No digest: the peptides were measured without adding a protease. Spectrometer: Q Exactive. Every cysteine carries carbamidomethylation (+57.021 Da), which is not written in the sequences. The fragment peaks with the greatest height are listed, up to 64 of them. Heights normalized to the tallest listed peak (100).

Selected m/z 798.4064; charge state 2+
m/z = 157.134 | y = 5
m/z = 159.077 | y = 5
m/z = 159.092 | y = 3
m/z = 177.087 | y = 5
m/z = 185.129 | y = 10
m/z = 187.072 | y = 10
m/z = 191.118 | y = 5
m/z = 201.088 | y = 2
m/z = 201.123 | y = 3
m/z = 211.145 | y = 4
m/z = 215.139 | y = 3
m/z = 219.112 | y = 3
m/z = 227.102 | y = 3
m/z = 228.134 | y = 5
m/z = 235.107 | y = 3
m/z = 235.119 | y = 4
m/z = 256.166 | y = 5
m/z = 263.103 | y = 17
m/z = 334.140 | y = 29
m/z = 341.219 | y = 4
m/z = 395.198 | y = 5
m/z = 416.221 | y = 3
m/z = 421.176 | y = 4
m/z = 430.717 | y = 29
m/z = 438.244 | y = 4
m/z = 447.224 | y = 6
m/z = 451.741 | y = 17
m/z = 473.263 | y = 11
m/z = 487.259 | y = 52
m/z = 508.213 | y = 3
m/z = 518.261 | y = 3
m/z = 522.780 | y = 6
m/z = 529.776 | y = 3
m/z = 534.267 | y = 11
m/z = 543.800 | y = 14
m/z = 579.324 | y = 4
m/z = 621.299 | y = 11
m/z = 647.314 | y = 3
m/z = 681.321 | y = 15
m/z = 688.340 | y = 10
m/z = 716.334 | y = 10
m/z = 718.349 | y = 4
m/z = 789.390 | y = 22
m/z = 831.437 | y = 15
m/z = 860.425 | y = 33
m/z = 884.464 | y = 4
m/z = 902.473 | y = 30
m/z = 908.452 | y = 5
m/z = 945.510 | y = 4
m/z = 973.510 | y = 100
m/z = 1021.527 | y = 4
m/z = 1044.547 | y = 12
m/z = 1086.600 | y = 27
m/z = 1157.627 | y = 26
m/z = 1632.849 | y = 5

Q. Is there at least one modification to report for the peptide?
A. Nope.

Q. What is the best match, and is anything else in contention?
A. IPAHDSPLAALAFDAS [99%]

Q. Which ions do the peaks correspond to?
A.
  157.134 int(LA-CO)
  159.077 y2-H2O
  177.087 y2
  185.129 int(LA)
  187.072 int(DA)
  191.118 int(AF-CO)
  211.145 b2
  219.112 int(AF)
  235.107 int(FD-CO)
  256.166 int(LAA)
  263.103 int(FD)
  334.140 int(AFD)
  416.221 b8²⁺
  421.176 y4-H2O
  447.224 int(LAFD)
  451.741 b9²⁺
  487.259 b10²⁺
  508.213 int(PAHDS)
  534.267 b5
  543.800 b11²⁺
  579.324 b12²⁺
  621.299 b6
  718.349 b7
  831.437 b8
  884.464 b9-H2O
  902.473 b9
  945.510 a10
  973.510 b10
  1086.600 b11
  1157.627 b12

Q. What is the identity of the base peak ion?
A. You are looking at b10 at m/z 973.510, which corresponds to the first 10 residues (IPAHDSPLAA), charge 1+.

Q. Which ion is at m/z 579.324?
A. m/z 579.324 is identified as b12²⁺, representing the first 12 residues (IPAHDSPLAALA), charge 2+.

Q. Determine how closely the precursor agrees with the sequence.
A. Theory gives m/z 798.4068; the error is then -0.5 ppm.